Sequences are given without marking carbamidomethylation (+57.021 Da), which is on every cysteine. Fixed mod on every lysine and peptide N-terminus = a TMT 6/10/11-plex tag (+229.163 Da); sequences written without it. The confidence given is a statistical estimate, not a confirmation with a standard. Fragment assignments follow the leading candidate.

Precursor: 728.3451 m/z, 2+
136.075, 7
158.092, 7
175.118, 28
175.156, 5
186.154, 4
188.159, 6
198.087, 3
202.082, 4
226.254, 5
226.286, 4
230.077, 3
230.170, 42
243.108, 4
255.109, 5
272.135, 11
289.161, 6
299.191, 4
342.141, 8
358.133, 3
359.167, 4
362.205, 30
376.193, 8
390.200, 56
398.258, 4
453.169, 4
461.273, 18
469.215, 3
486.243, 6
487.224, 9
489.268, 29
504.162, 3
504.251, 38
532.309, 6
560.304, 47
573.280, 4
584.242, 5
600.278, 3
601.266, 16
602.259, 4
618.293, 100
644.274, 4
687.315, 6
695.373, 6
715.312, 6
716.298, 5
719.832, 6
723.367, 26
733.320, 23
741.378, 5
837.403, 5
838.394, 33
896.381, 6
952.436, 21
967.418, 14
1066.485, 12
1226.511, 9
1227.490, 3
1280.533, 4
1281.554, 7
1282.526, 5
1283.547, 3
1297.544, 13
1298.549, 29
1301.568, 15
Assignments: y1 175.118 | y2 289.161 | y3 376.193 | y4 504.251 | y5 618.293 | y6 733.320 | y7 896.381 | y8 967.418 | y9 1066.485 | b1 390.200 | b2 489.268 | b3 560.304 | b4 723.367 | b5 838.394 | b6 952.436 | y1-17 158.092 | y2-17 272.135 | y3-17 359.167 | y4-18 486.243 | y4-17 487.224 | y5-18 600.278 | y5-17 601.266 | y6-18 715.312 | y6-17 716.298 | a1 362.205 | a2 461.273 | a3 532.309 | a4 695.373 | prec-17^2 719.832 | internal-SN 202.082 | internal-N(deam)N 230.077 | internal-NQ 243.108 | internal-N(deam)NQ 358.133 | imm(Y) 136.075 | cleaved tag 230.170
Best hit: CVAYN(deam)NQSNR
Posterior probability: 95%
Other candidates: none
Chemical formula: C56[13C]4H95N18[15N]O21S; Precursor mass error: -1.3 ppm; Intensity explained: 78%; Cleavages seen: 9 of 9; From protein: U3 small nucleolar RNA-associated protein 4 homolog (UTP4, Q969X6); Residues: 21-30; Precursor neutral mass: 1454.676 Da; Order not fixed by the main ion series: none

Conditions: Biological source: Homo sapiens. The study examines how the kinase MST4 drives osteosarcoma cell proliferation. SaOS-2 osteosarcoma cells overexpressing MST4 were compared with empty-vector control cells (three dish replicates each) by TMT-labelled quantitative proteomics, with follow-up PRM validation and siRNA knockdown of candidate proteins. Conditions of this sample: strain: SaOS-2; material: osteosarcoma cells; tmt mix: MST4 overexpression and empty vector control, three replicates each. Peptides were produced with trypsin as the protease. Setup: Orbitrap Fusion, HCD.